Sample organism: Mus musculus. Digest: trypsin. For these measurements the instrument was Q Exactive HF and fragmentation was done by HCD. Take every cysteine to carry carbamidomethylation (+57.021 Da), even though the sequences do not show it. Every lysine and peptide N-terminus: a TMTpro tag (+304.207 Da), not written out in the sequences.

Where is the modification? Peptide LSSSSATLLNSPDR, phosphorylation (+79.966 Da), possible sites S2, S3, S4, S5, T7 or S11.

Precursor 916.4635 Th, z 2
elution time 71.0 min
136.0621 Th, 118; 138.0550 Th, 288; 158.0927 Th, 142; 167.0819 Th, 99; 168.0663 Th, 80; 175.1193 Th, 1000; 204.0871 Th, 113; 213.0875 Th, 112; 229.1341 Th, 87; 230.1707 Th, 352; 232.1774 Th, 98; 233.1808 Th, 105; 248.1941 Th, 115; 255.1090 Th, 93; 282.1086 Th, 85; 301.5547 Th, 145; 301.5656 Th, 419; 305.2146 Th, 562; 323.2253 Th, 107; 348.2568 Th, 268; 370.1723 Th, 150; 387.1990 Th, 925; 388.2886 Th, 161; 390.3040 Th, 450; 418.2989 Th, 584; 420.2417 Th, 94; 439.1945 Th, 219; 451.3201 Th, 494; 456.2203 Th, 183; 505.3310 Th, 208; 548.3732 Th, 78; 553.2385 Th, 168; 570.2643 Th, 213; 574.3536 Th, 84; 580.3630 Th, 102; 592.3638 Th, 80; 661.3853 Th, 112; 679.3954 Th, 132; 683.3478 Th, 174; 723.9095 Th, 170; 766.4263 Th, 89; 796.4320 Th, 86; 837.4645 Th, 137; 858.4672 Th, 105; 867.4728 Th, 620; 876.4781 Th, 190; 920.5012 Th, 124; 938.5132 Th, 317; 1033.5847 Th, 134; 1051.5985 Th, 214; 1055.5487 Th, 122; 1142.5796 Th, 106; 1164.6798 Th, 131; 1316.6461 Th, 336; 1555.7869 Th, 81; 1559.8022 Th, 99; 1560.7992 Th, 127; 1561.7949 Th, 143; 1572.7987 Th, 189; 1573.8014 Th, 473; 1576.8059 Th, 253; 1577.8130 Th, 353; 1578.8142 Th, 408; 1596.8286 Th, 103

The modification lies on S11, hence LSSSSATLLNS[Phospho]PDR. ion(s): b7 at 938.5132, b8 at 1051.5985 and b9 at 1164.6798 | fits: S11 | does not fit: T7. Ion evidence (b6 at 837.4645, b7 at 938.5132 and b8 at 1051.5985) fits S11, not S5. A fit to b6 at 837.4645, b7 at 938.5132 and b8 at 1051.5985 is obtained with S11 and not with S4.

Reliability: firm, 99%
Peak assignments: 175.1193 (y1) | 387.1990 (y3) | 418.2989 (b1) | 505.3310 (b2) | 592.3638 (b3) | 679.3954 (b4) | 766.4263 (b5) | 837.4645 (b6) | 938.5132 (b7) | 1051.5985 (b8) | 1164.6798 (b9) | 158.0927 (y1-NH3) | 370.1723 (y3-NH3) | 456.2203 (y4-H3PO4) | 570.2643 (y5-H3PO4) | 683.3478 (y6-H3PO4) | 796.4320 (y7-H3PO4) | 439.1945 (y7-NH3^2) | 1055.5487 (y10-H3PO4) | 1142.5796 (y11-H3PO4) | 1316.6461 (y13-H3PO4) | 574.3536 (b3-H2O) | 661.3853 (b4-H2O) | 920.5012 (b7-H2O) | 1033.5847 (b8-H2O) | 390.3040 (a1) | 867.4728 (parent-H3PO4^2) | 213.0875 (internal PD) | 305.2146 (whole tag)